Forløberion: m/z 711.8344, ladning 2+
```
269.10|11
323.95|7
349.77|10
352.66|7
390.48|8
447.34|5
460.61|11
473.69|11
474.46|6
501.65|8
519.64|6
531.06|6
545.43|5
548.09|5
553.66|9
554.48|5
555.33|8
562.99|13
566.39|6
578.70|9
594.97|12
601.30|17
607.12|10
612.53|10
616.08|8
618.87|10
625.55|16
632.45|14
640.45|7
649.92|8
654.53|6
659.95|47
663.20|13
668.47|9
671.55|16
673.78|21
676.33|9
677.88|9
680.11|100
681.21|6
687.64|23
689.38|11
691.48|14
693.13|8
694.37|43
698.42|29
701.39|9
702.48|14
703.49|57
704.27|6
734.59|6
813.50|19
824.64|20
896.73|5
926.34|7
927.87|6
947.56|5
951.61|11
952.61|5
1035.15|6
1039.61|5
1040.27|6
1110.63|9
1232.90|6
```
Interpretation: AYDM[Oxidation]IDNHGSRK - 99%
Modified residues: oxidation on M4
Theoretical neutral mass: 1421.6358 Da
Precursor error: +13.0 ppm
Intensity explained: 12%
Bond coverage: 7 of 11
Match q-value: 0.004
Observed mass: 1421.654 Da
Peak annotations: y(3)+ = 390.48; y(4)+ = 447.34; y(6)+ = 698.42; y(6)++ = 349.77; y(7)+ = 813.50; y(8)+ = 926.34; y(10)++ = 594.97; y(11)++ = 676.33; y(5)-H2O+ = 566.39

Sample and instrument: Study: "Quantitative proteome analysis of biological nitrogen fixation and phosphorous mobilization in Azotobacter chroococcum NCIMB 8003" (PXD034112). The sample: organism: Azotobacter chroococcum; strain: NCIMB 8003; material: cells. Enzymatic digestion was performed using trypsin. How were the spectra acquired? On Orbitrap Fusion, using CID. The fragment scans are low resolution (about ±0.5 m/z).